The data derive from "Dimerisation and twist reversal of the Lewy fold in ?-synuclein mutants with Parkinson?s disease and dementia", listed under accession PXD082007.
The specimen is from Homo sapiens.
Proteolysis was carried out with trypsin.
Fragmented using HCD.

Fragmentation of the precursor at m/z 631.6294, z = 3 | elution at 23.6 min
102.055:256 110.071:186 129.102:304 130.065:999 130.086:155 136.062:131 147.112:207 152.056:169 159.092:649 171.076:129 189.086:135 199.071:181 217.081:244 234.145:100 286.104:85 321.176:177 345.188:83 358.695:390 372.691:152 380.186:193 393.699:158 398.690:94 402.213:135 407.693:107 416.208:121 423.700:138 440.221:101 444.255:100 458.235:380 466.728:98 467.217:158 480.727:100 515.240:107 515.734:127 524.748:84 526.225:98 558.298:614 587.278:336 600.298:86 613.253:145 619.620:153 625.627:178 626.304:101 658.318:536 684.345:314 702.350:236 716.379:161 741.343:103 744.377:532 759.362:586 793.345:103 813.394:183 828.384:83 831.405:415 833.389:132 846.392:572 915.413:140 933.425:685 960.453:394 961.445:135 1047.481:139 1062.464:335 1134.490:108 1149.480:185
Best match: TSRVNWSESSTAEHSSK
Conf.: firm, 99%
Precursor mass error: +0.2 ppm
Share of listed intensity explained: 72%
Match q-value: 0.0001
From protein: Ankyrin repeat and sterile alpha motif domain-containing protein 1B (ANKS1B, Q7Z6G8)
Taxon: Homo sapiens
Measured neutral mass: 1891.866 Da
Interpreted peaks:
Imm-E	102.055
Imm-H	110.071
y1-H2O	129.102
y1-NH3	130.086
y1	147.112
Imm-W	159.092
b2-H2O	171.076
b2	189.086
int(SE-H2O)	199.071
int(SE)	217.081
y2	234.145
y3	321.176
b3	345.188
b6++	372.691
y7++	380.186
b7-NH3++	407.693
b7++	416.208
y8++	423.700
y4-H2O	440.221
b4	444.255
y4	458.235
y9++	467.217
b8++	480.727
b9-H2O++	515.240
b9-NH3++	515.734
b5	558.298
y5	587.278
parent-H2O+++	625.627
y6	658.318
a6	716.379
y7-H2O	741.343
b6	744.377
y7	759.362
b7-H2O	813.394
y8-H2O	828.384
b7	831.405
y8	846.392
y9-H2O	915.413
y9	933.425
b8	960.453
b9	1047.481
y10	1062.464